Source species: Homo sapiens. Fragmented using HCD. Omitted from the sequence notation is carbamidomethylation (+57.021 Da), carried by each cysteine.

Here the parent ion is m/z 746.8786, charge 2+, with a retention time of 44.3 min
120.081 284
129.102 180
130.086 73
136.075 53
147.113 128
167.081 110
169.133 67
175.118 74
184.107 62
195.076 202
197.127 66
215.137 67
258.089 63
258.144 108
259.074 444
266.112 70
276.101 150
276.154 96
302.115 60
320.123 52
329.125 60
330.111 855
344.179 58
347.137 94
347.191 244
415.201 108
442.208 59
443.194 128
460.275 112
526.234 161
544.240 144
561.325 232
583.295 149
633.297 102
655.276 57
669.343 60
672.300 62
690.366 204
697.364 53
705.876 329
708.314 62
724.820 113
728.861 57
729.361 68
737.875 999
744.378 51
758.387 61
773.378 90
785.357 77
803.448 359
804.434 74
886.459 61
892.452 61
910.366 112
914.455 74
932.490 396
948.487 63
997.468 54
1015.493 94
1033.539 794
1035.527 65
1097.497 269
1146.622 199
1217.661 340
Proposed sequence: QM[Oxidation]ALTELETLAEK (firm)
PTMs: oxidation on M2 | Molecular formula: C63H109N15O24S | Theoretical neutral mass: 1491.7491 Da | Precursor mass error: -4.3 ppm | Intensity explained: 65% | Cleavages seen: 11 of 12 | Species: Homo sapiens | Observed mass: 1491.743 Da
Peak annotations: 129.102 [y1-H2O], 130.086 [y1-NH3], 147.113 [y1], 197.127 [int. LT-H2O], 215.137 [int. LT], 258.089 [b2-H2O], 258.144 [y2-H2O], 259.074 [b2-NH3], 276.101 [b2], 276.154 [y2], 329.125 [b3-H2O], 330.111 [b3-NH3], 344.179 [int. LTE], 347.137 [b3], 347.191 [y3], 442.208 [b4-H2O], 443.194 [b4-NH3], 460.275 [y4], 544.240 [b5-NH3], 561.325 [y5], 672.300 [b6-H2O], 690.366 [y6], 737.875 [precursor-H2O++], 803.448 [y7], 932.490 [y8], 1033.539 [y9], 1146.622 [y10], 1217.661 [y11]